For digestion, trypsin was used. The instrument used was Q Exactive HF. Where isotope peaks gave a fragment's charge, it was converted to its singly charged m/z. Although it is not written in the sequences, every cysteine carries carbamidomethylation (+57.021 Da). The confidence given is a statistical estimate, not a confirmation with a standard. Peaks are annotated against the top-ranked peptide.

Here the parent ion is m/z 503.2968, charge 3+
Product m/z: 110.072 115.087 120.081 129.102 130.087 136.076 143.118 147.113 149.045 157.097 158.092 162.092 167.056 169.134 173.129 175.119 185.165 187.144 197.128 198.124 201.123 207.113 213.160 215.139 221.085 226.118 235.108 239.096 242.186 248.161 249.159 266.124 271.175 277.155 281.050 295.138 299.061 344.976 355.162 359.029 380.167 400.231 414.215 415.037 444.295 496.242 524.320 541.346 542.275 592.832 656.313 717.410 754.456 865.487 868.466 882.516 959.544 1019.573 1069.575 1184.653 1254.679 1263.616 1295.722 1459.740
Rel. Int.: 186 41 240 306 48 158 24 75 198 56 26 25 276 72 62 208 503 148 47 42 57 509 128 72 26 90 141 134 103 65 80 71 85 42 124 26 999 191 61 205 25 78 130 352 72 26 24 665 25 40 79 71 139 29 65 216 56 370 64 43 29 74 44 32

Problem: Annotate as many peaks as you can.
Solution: {"y1": 175.119, "y4": 444.295, "y5": 541.346, "y5++": 271.175, "y7": 754.456, "y8": 882.516, "y9": 1019.573, "y11": 1295.722, "b2": 213.160, "b7": 868.466, "y1-NH3": 158.092, "y5-NH3": 524.320, "y8-NH3": 865.487, "a2": 185.165, "internal HQN": 380.167, "internal YIH": 414.215, "internal YIHQ": 542.275, "immonium H": 110.072, "immonium Y": 136.076}

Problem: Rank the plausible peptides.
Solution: VIYIHQNVPGVLR
Assignment confidence: 0.99

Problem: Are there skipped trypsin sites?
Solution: No missed cleavages.

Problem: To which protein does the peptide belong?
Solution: 2-oxoglutarate reductase (BJF96_g5875, A0A2J8F126), residues 400 to 412.

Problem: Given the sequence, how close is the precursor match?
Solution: Compared with the calculated m/z (503.2963), the error amounts to +1.0 ppm.

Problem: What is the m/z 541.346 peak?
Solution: Assignment for m/z 541.346: y5, i.e. the last 5 residues (PGVLR), charge 1+.